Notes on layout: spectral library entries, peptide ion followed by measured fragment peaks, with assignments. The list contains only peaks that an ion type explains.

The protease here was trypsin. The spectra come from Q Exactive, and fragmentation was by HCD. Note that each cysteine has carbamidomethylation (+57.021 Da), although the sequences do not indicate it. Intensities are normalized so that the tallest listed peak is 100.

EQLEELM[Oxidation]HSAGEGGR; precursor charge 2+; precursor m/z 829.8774
<175.119, 26> "y1"
<232.141, 16> "y2"
<240.099, 13> "b2-H2O"
<258.109, 26> "b2"
<289.162, 20> "y3"
<353.183, 14> "b3-H2O"
<371.194, 12> "b3"
<372.177, 7> "internal LEE"
<475.226, 16> "y5"
<482.219, 8> "b4-H2O"
<500.234, 10> "b4"
<546.264, 14> "y6"
<611.262, 8> "b5-H2O"
<633.295, 28> "y7"
<644.785, 8> "y12²⁺"
<724.346, 8> "b6-H2O"
<742.353, 10> "b6"
<770.352, 34> "y8"
<797.878, 91> "p-CH4SO²⁺"
<820.870, 100> "p-H2O²⁺"
<853.393, 19> "y9-CH4SO"
<917.389, 20> "y9"
<966.473, 7> "y10-CH4SO"
<1026.456, 4> "b8"
<1030.465, 17> "y10"
<1288.567, 16> "y12"
<1401.649, 4> "y13"
Reliability: 99%

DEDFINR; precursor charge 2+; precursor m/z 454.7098
<84.045, 12> "E-H2O immonium"
<86.097, 75> "L/I immonium"
<88.040, 25> "a1"
<102.055, 17> "E immonium"
<112.087, 5> "R-NH3 immonium"
<120.081, 32> "F immonium"
<157.108, 1> "y1-H2O"
<158.093, 6> "y1-NH3"
<175.119, 26> "y1"
<217.082, 100> "a2"
<227.066, 2> "b2-H2O"
<235.107, 6> "internal DF-CO"
<245.077, 49> "b2"
<263.102, 5> "internal DF"
<272.135, 11> "y2-NH3"
<275.161, 3> "y4²⁺"
<289.162, 32> "y2"
<342.094, 6> "b3-H2O"
<360.104, 27> "b3"
<385.219, 4> "y3-NH3"
<402.248, 37> "y3"
<532.287, 2> "y4-NH3"
<549.315, 49> "y4"
<646.329, 2> "y5-H2O"
<647.320, 6> "y5-NH3"
<664.342, 96> "y5"
Reliability: 99%

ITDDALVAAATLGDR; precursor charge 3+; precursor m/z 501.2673
<115.087, 18> "internal AA-CO"
<143.082, 20> "internal AA"
<143.118, 15> "internal VA-CO"
<145.097, 9> "internal AT-CO"
<157.134, 13> "internal AL-CO"
<159.077, 9> "internal DA-CO"
<171.113, 15> "internal VA"
<173.092, 12> "internal AT"
<175.119, 69> "y1"
<185.128, 12> "internal AL"
<187.071, 10> "internal DA"
<187.144, 35> "a2"
<197.128, 10> "b2-H2O"
<215.139, 24> "b2"
<217.083, 12> "internal TD"
<300.156, 17> "internal DAL"
<302.098, 22> "internal DDA"
<307.667, 11> "y6-H2O²⁺"
<332.109, 11> "internal TDD"
<347.167, 100> "y3"
<403.147, 22> "internal TDDA"
<415.182, 16> "internal DDAL"
<460.252, 67> "y4"
<488.235, 15> "a5"
<498.219, 18> "b5-H2O"
<516.230, 52> "b5"
<561.300, 98> "y5"
<601.319, 10> "a6"
<611.300, 12> "b6-H2O"
<614.330, 14> "y6-H2O"
<629.313, 47> "b6"
<632.336, 86> "y6"
<685.360, 23> "y7-H2O"
<686.341, 16> "y7-NH3"
<703.374, 66> "y7"
<728.382, 32> "b7"
<756.400, 31> "y8-H2O"
<757.391, 14> "y8-NH3"
<774.416, 68> "y8"
<855.467, 18> "y9-H2O"
<873.481, 17> "y9"
Reliability: 99%